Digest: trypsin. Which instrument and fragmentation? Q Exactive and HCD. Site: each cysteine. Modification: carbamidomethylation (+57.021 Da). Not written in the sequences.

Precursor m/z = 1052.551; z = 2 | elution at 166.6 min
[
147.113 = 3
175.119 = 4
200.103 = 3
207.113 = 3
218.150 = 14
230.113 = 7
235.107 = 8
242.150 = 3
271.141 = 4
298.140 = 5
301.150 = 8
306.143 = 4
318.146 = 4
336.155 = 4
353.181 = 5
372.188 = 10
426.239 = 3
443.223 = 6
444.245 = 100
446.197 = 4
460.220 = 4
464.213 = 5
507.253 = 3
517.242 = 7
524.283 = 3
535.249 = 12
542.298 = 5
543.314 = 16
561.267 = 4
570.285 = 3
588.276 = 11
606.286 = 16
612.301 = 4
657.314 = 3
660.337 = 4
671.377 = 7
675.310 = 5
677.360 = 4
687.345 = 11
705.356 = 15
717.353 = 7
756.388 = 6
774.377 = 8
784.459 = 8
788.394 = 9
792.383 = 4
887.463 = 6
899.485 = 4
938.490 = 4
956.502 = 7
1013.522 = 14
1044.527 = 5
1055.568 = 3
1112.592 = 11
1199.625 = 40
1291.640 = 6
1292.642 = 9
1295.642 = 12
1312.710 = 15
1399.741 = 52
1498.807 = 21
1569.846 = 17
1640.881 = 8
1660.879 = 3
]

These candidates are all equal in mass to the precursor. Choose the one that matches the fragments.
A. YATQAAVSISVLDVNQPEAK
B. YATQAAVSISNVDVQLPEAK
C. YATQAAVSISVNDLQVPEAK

Pick C, YATQAAVSISVNDLQVPEAK. The b and y ion matches total 19 for A, 20 for B and 22 for C.

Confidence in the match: near certain
Labelled peaks:
147.113  y1
200.103  int. QA
207.113  a2
218.150  y2
230.113  int. TQ
235.107  b2
242.150  int. LQ
271.141  int. QAA
298.140  int. PEA
301.150  int. ATQ
318.146  b3-H2O
336.155  b3
372.188  int. ATQA
426.239  y4-H2O
444.245  y4
464.213  b4
507.253  a5
517.242  b5-H2O
535.249  b5
543.314  y5
588.276  b6-H2O
606.286  b6
671.377  y6
677.360  a7
687.345  b7-H2O
705.356  b7
774.377  b8-H2O
784.459  y7
792.383  b8
887.463  b9-H2O
899.485  y8
1013.522  y9
1112.592  y10
1199.625  y11
1312.710  y12
1399.741  y13
1498.807  y14
1569.846  y15
1640.881  y16